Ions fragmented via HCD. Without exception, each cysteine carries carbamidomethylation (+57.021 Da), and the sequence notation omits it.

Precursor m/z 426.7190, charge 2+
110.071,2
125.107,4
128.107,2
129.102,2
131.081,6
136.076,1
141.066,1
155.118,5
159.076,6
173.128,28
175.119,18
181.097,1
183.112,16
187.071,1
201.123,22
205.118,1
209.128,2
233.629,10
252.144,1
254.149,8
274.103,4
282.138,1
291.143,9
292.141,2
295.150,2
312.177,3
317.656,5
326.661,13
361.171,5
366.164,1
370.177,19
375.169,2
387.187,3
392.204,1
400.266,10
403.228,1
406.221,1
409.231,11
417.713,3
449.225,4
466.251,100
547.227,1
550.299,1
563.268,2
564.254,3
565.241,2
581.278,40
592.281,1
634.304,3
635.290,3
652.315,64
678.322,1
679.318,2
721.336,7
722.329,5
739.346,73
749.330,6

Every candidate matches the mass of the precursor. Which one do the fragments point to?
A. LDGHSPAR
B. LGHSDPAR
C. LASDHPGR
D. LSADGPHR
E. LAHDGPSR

D

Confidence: near certain, 99%
Peak identities:
- y1, 175.119
- y2, 312.177
- y3, 409.231
- y4, 466.251
- y4 2+, 233.629
- y5, 581.278
- y5 2+, 291.143
- y6, 652.315
- y6 2+, 326.661
- y7, 739.346
- y7 2+, 370.177
- b2, 201.123
- b4, 387.187
- b7, 678.322
- y2-NH3, 295.150
- y3-NH3, 392.204
- y4-NH3, 449.225
- y5-H2O, 563.268
- y5-NH3, 564.254
- y5-H2O 2+, 282.138
- y6-H2O, 634.304
- y6-NH3, 635.290
- y6-H2O 2+, 317.656
- y7-H2O, 721.336
- y7-H2O 2+, 361.171
- b2-H2O, 183.112
- b3-H2O, 254.149
- a2, 173.128
- precursor-H2O 2+, 417.713
- internal SA-CO, 131.081
- internal SA-H2O, 141.066
- internal SA, 159.076
- internal AD, 187.071
- internal SAD, 274.103
- internal GPH, 292.141
- H immonium, 110.071